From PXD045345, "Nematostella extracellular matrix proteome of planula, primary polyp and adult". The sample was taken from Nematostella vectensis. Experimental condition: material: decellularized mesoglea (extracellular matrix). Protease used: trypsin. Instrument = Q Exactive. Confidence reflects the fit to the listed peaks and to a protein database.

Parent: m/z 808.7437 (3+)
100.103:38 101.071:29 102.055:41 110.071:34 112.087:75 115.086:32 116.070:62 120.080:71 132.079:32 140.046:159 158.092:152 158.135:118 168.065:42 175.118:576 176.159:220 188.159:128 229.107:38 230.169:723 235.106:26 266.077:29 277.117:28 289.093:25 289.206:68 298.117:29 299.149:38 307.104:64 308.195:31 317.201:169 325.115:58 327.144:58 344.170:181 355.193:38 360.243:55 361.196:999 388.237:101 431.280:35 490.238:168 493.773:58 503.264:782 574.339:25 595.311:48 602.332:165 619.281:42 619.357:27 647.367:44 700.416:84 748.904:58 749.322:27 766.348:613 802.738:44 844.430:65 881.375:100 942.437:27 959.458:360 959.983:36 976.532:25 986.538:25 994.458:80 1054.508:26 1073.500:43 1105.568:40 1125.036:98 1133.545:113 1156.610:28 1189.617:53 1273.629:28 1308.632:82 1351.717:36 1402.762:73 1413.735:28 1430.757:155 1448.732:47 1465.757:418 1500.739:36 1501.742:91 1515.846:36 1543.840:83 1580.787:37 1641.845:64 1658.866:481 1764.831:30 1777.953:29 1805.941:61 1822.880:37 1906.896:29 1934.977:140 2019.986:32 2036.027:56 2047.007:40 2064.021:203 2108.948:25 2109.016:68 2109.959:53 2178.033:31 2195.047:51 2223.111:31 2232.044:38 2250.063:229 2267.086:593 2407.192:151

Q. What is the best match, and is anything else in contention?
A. [TMT6plex]-SADVNQDNK[TMT6plex]LDFEEWR
Estimated confidence: 0.99

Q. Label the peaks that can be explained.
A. 361.196 is y2 | 503.264 is b3 | 230.169 is tag ion | 766.348 is y5 | 175.118 is y1 | 1658.866 is b11 | 1465.757 is y9 | 959.458 is b7 | 2064.021 is b14 | 344.170 is y2-NH3 | 317.201 is b1 | 490.238 is y3 | 602.332 is b4 | 1430.757 is b9 | 158.092 is y1-NH3 | 1934.977 is b13 | 388.237 is b2 | 881.375 is y6 | 700.416 is DNK[TMT6plex]L internal | 1543.840 is b10 | 994.458 is y7 | 112.087 is immonium R-NH3 | 1402.762 is a9 | 120.080 is immonium F | 289.206 is a1 | 844.430 is b6 | 1641.845 is b11-NH3 | 1805.941 is b12 | 2036.027 is a14 | 360.243 is a2 | 1448.732 is y9-NH3 | 802.738 is parent-H2O³⁺ | 1073.500 is b8 | 619.281 is y4 | 102.055 is immonium E | 2047.007 is b14-NH3 | 1580.787 is y10 | 1822.880 is y12 | 1515.846 is a10 | 1351.717 is y8 | 101.071 is immonium Q | 277.117 is FE internal | 1413.735 is b9-NH3 | 749.322 is y5-NH3 | 942.437 is b7-NH3 | 1054.508 is y15²⁺ | 574.339 is a4

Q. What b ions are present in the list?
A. b1, b2, b3, b4, b6, b7, b8, b9, b10, b11, b12, b13 and b14.